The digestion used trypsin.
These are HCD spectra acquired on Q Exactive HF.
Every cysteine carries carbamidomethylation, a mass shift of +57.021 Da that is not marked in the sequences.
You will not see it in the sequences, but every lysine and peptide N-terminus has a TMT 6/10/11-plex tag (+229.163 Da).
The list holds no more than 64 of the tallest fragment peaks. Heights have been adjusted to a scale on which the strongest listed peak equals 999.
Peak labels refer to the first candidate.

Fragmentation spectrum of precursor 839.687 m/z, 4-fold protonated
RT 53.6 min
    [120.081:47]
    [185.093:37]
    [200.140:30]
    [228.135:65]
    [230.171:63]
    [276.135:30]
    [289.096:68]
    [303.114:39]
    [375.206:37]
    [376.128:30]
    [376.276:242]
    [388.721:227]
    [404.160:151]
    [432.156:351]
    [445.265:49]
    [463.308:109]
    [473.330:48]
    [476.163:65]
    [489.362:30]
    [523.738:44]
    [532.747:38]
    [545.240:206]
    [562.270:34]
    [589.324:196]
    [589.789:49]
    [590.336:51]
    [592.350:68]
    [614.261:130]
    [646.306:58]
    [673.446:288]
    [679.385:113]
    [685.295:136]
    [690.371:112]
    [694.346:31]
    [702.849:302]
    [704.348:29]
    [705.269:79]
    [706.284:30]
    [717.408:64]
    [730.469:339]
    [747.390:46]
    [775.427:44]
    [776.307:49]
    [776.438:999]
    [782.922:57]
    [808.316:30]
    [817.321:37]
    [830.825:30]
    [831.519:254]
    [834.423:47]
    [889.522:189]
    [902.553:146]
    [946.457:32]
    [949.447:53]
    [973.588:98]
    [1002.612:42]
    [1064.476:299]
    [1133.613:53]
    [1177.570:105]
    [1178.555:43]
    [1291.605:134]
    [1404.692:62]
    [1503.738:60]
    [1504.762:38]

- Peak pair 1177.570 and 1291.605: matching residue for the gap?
  Subtraction gives 114.035, which matches the residue mass of asparagine (N) (114.043).

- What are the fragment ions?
  376.276 is y1; 463.308 is y2; 592.350 is y3; 679.385 is y4; 776.438 is y5; 388.721 is y5^2; 889.522 is y6; 445.265 is y6^2; 1002.612 is y7; 589.324 is b3; 690.371 is b4; 747.390 is b5; 834.423 is b6; 949.447 is b7; 1064.476 is b8; 1177.570 is b9; 1291.605 is b10; 1404.692 is b11; 185.093 is int(PS); 200.140 is int(LN-CO); 228.135 is int(LN); 276.135 is int(GAF); 289.096 is int(CQ); 375.206 is int(VGAF); 376.128 is int(CQS); 120.081 is F immonium; 230.171 is whole tag

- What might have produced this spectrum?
  EMVTGSDDLNLVGAFVCQSTIIPSESK, 99%

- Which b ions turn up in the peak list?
  b3, b4, b5, b6, b7, b8, b9, b10 and b11.

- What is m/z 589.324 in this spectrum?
  m/z: 589.324 | Ion: b3 | Description: the first 3 residues (EMV), charge 1+

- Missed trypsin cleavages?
  No, none.